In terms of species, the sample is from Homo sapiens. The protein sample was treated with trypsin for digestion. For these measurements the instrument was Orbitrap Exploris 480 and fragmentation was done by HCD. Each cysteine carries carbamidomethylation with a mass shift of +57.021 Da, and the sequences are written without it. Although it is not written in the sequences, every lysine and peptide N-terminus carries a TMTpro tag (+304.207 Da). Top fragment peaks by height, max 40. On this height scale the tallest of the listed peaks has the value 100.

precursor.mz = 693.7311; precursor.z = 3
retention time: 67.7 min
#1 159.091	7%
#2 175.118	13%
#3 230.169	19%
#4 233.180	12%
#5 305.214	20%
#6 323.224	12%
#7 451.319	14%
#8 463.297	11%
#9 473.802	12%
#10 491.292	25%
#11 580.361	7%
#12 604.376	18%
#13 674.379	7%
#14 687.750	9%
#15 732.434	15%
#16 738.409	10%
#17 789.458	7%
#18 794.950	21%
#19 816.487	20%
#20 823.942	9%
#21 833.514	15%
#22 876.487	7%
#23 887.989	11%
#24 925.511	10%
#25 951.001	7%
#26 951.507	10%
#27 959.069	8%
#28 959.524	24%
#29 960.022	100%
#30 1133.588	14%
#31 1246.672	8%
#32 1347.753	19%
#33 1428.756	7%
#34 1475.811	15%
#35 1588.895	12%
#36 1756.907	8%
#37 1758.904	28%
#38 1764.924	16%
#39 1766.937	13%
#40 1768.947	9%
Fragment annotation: [(159.091, "W immonium"), (305.214, "intact tag"), (451.319, "y1"), (463.297, "a1"), (473.802, "y5++"), (491.292, "b1"), (580.361, "y2"), (604.376, "b2"), (674.379, "y9++"), (732.434, "b3"), (738.409, "y10++"), (789.458, "b4"), (794.950, "y11++"), (816.487, "y4-NH3"), (833.514, "y4"), (876.487, "b5"), (1133.588, "b7"), (1246.672, "b8"), (1347.753, "y9"), (1475.811, "y10"), (1588.895, "y11")]
Best match: WLQGSQELPREK, probability 99%
Mods: only the fixed ones
Chemical formula: C81[13C]14H153N21[15N]4O26
Monoisotopic mass: 2078.1770 Da
Bond coverage: 9 of 11
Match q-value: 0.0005
Order not shown by the fragments: Q6-E7, P9-R10